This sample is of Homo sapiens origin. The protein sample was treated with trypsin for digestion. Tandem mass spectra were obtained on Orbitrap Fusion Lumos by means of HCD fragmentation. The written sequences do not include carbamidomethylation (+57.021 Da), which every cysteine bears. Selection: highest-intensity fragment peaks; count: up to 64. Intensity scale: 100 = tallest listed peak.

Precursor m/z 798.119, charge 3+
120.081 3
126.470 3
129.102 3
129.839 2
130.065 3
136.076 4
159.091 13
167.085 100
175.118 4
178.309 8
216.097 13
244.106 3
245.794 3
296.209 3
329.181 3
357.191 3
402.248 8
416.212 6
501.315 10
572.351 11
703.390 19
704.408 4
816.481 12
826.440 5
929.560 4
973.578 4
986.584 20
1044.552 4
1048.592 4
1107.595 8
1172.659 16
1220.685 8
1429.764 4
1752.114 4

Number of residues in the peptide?
23 residues in total.

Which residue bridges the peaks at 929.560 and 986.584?
It works out to 57.024, which fits glycine (G) (residue mass 57.021).

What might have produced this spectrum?
SQLSPLEAPALLWGLLMAVGAVR 0.99

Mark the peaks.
{"W immonium": 159.091, "y1": 175.118, "b2": 216.097, "internal WG": 244.106, "b3": 329.181, "internal LWG": 357.191, "y4": 402.248, "b4": 416.212, "y5": 501.315, "y6": 572.351, "y7": 703.390, "y8": 816.481, "b8": 826.440, "y9": 929.560, "y10": 986.584, "b11": 1107.595, "y11": 1172.659, "b12": 1220.685}

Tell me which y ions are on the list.
y1, y4, y5, y6, y7, y8, y9, y10 and y11.